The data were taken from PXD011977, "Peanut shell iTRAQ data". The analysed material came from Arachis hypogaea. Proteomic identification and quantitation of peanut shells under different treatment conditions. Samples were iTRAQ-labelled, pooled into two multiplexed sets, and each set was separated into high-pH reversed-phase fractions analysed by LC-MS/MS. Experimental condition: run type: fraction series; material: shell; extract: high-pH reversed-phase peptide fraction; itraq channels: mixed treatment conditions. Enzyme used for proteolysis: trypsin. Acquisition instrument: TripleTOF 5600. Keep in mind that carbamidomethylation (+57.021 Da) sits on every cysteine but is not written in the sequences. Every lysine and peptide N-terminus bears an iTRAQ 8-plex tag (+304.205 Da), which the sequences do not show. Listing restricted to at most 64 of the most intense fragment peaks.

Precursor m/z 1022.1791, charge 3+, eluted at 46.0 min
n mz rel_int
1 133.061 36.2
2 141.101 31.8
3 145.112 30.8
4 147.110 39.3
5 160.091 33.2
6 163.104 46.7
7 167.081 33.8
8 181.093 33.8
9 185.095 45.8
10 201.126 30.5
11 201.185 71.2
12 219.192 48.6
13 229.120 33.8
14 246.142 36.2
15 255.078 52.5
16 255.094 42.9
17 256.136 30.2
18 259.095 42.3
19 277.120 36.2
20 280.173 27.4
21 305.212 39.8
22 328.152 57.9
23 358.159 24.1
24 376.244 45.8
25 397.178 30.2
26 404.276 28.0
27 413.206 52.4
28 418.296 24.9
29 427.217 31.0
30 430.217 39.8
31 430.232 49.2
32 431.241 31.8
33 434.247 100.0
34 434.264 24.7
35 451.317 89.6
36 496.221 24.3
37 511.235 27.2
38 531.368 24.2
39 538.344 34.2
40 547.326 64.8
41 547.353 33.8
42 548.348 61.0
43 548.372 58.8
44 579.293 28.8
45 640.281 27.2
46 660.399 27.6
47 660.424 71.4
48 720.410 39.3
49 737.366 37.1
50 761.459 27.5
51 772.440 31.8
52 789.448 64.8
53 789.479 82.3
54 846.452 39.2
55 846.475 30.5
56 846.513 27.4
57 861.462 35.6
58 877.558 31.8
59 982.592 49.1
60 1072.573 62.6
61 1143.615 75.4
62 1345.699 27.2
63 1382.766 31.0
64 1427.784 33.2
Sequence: ELLEGPEASDSDIFESNPTEVAPSLN
ID confidence: 0.90
Theoretical neutral mass: 3063.4715 Da
Precursor error: +14.3 ppm
Intensity explained: 27%
Bonds covered: 10 of 25
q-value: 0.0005
Protein's organism: Arachis hypogaea
Ions assigned:
133.06  y1
229.12  y2-17
246.14  y2
305.21  whole tag
413.21  y4-17
427.22  int PTEV
430.23  y4
434.25  b1
660.42  b3
789.48  b4
846.48  b5
1072.57  b7
1143.62  b8
1345.70  b10